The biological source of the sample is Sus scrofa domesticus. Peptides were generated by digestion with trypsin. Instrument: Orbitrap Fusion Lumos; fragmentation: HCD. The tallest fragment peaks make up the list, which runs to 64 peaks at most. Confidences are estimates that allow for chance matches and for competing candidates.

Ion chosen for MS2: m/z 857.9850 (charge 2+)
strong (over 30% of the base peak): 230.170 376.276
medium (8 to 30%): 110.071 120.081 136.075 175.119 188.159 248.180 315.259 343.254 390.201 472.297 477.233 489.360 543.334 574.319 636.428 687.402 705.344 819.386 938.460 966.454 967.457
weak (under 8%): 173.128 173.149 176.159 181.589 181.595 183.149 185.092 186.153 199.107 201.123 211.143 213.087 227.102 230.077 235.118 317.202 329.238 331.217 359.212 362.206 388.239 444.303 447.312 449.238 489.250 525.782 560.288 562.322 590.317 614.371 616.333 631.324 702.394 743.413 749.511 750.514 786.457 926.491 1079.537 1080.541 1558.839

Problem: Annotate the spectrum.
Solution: 120.081 imm. F | 230.170 intact tag | 362.206 a1 | 376.276 y1 | 390.201 b1 | 449.238 a2 | 477.233 b2 | 489.360 y2 | 562.322 a3 | 590.317 b3 | 636.428 y3 | 705.344 b4 | 749.511 y4 | 819.386 b5 | 938.460 a6 | 966.454 b6 | 967.457 b6 isotope | 1079.537 b7

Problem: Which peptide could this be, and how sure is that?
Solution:
  (+229.16)-C(+57.02)SIDNFIFIK(+229.16)	confident

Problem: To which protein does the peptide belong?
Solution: Protein kinase C delta type (PRKCD, A0A0B8RZ89), residues 344 to 353.

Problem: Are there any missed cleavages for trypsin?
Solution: Count: 0.